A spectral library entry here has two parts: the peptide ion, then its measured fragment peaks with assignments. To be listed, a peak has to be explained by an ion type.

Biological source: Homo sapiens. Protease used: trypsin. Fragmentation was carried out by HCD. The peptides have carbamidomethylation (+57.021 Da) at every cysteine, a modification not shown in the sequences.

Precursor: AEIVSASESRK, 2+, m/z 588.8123
(129.1018,89) "y1-H2O"
(147.1122,123) "y1"
(173.0916,166) "a2"
(185.1642,109) "int(IV-CO)"
(201.0863,561) "b2"
(213.1592,43) "int(IV)"
(286.1746,61) "a3"
(314.1697,383) "b3"
(382.6969,55) "y7 2+"
(390.2445,80) "y3"
(432.2312,72) "y8 2+"
(488.7738,70) "y9 2+"
(519.2868,53) "y4"
(606.3186,176) "y5"
(677.3553,240) "y6"
(746.3756,38) "y7-H2O"
(747.3588,47) "y7-NH3"
(764.3867,999) "y7"
(845.4429,41) "y8-H2O"
(863.4549,522) "y8"
(976.5394,149) "y9"
Confidence: 99%

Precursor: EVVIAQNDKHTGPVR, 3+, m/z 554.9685
(102.0550,40) "a1"
(175.1193,76) "y1"
(185.1649,173) "int(VI-CO)"
(200.1027,68) "int(AQ)"
(201.1234,634) "a2"
(211.1088,63) "b2-H2O"
(213.1597,71) "int(VI)"
(229.1184,425) "b2"
(310.1766,76) "b3-H2O"
(328.1867,126) "b3"
(428.2624,92) "y4"
(445.9121,64) "y12 3+"
(512.2695,106) "y9 2+"
(529.3098,150) "y5"
(548.9706,32) "p-H2O 3+"
(567.2947,109) "y10-H2O 2+"
(576.2985,162) "y10 2+"
(602.8124,80) "y11-H2O 2+"
(603.3088,110) "y11-NH3 2+"
(611.8179,999) "y11 2+"
(659.3547,30) "y12-H2O 2+"
(666.3674,143) "y6"
(668.3609,575) "y12 2+"
(717.8948,402) "y13 2+"
(794.4707,58) "y7"
(909.4952,44) "y8"
(1023.5331,114) "y9"
Confidence: 99%